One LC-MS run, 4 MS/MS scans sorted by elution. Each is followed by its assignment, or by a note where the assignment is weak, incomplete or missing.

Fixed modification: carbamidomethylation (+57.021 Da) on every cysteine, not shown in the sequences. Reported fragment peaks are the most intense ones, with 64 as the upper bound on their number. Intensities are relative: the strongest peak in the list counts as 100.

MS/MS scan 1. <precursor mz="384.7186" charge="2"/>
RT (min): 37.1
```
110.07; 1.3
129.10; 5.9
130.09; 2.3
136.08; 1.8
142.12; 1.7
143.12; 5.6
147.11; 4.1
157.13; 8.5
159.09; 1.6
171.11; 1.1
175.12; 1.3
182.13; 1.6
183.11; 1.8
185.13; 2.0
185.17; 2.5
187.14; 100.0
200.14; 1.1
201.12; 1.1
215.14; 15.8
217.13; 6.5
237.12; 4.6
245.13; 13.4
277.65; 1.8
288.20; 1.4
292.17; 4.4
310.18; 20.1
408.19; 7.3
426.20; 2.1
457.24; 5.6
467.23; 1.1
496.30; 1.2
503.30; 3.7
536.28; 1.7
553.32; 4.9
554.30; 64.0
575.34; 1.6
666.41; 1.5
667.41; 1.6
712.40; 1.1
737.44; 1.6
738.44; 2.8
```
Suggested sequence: TLPFYK
Conf.: 0.90
Runners-up: none
Precursor mass error: +1.1 ppm
Assigned peaks:
y1: 147.11
y2: 310.18
y3: 457.24
y4: 554.30
y4^2+: 277.65
b2: 215.14
y1-H2O: 129.10
y1-NH3: 130.09
y2-H2O: 292.17
y4-H2O: 536.28
a2: 187.14
int(PF-CO): 217.13
int(PF): 245.13
int(PFY): 408.19
imm. Y: 136.08

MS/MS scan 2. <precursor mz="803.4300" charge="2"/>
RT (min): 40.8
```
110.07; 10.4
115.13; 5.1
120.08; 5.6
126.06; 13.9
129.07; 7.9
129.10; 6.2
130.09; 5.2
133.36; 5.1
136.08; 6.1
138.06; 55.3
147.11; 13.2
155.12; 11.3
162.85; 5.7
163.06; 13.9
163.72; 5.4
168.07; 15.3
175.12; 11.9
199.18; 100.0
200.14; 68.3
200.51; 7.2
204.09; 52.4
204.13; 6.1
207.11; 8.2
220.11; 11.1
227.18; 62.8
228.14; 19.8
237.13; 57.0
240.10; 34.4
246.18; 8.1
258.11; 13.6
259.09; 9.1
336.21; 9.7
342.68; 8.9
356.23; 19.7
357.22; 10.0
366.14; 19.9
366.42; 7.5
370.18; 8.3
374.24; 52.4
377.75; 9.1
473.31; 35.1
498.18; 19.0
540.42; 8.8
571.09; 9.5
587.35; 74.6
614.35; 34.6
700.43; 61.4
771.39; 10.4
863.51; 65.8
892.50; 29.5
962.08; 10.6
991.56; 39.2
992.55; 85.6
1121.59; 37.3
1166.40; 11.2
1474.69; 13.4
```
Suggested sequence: LIEQEEYLNVQVK picked at isotope +1
Conf.: 0.90
Runners-up: none
Protein: Structural maintenance of chromosomes protein 4 (SMC4, Q9NTJ3)
Assigned peaks:
y1: 147.11
y2: 246.18
y3: 374.24
y4: 473.31
y5: 587.35
y6: 700.43
y7: 863.51
y8: 992.55
y9: 1121.59
b2: 227.18
y1-H2O: 129.10
y1-NH3: 130.09
y3-NH3: 357.22
a2: 199.18
int(LN-CO): 200.14
int(LN): 228.14
int(EQ-H2O): 240.10
int(EQ): 258.11
int(EE): 259.09
imm. Y: 136.08

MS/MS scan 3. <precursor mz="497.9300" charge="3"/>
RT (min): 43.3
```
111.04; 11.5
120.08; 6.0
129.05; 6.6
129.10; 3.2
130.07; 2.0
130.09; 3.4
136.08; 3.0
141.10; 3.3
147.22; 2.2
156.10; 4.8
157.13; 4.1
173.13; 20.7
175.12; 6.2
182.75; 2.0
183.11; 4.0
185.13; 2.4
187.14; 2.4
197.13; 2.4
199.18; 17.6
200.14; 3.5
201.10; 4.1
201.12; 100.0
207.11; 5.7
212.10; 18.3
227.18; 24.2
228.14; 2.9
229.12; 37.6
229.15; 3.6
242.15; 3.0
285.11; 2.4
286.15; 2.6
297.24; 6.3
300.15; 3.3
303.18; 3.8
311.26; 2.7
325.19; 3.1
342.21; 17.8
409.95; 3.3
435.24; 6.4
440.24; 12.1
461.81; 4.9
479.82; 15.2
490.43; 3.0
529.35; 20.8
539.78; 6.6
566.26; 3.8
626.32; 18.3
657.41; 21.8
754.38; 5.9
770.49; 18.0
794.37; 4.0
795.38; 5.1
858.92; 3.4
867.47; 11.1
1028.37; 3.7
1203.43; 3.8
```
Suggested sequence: DILAPNLQWHAGR picked at isotope +1
Conf.: 0.45
Runners-up: DILAPN(+0.98)LQWHAGR, 0.45
Protein: Dynein axonemal assembly factor 5 (DNAAF5, Q86Y56)
Assigned peaks for the leading candidate:
y1: 175.12
y3: 303.18
y4: 440.24
y5: 626.32
y6: 754.38
y7: 867.47
y9^2+: 539.78
b2: 229.12
b3: 342.21
y3-NH3: 286.15
a2: 201.12
int(LA-CO): 157.13
int(LA): 185.13
int(IL-CO): 199.18
int(NL-CO): 200.14
int(PN): 212.10
int(IL): 227.18
int(NL): 228.14
int(LQ): 242.15
int(PNL): 325.19

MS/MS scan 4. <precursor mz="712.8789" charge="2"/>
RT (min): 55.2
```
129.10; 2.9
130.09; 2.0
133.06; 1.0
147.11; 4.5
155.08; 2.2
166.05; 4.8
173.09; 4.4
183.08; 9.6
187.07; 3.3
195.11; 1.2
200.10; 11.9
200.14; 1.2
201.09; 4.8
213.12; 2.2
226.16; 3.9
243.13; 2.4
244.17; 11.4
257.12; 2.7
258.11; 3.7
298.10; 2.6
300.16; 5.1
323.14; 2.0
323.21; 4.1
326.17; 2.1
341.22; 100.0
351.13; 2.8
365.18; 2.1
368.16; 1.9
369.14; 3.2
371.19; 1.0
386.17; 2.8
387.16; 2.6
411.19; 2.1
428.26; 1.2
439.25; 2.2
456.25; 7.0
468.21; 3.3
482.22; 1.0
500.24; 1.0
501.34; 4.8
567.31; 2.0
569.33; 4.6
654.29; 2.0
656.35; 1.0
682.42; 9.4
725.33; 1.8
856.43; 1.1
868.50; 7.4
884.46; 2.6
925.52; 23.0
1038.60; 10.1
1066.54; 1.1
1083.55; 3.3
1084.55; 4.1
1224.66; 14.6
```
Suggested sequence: AQGELGWLLDPPK picked at isotope +1
Conf.: 0.50
Runners-up: AQ(+0.98)GELGWLLDPPK, 0.40
Protein: Ephrin type-A receptor 1 (EPHA1, P21709)
Assigned peaks for the leading candidate:
y1: 147.11
y2: 244.17
y3: 341.22
y4: 456.25
y5: 569.33
y6: 682.42
y7: 868.50
y8: 925.52
y9: 1038.60
y11: 1224.66
b2: 200.10
b3: 257.12
b4: 386.17
b10: 1083.55
y1-H2O: 129.10
y1-NH3: 130.09
y2-H2O: 226.16
y3-H2O: 323.21
b2-NH3: 183.08
b4-H2O: 368.16
b4-NH3: 369.14
b5-NH3: 482.22
b7-NH3: 725.33
int(GE): 187.07
int(PP): 195.11
int(EL): 243.13
int(GEL): 300.16
int(LDP): 326.17
int(LLDP): 439.25

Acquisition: The sample was prepared from Homo sapiens. Digestion was done with trypsin. The data were collected using HCD fragmentation.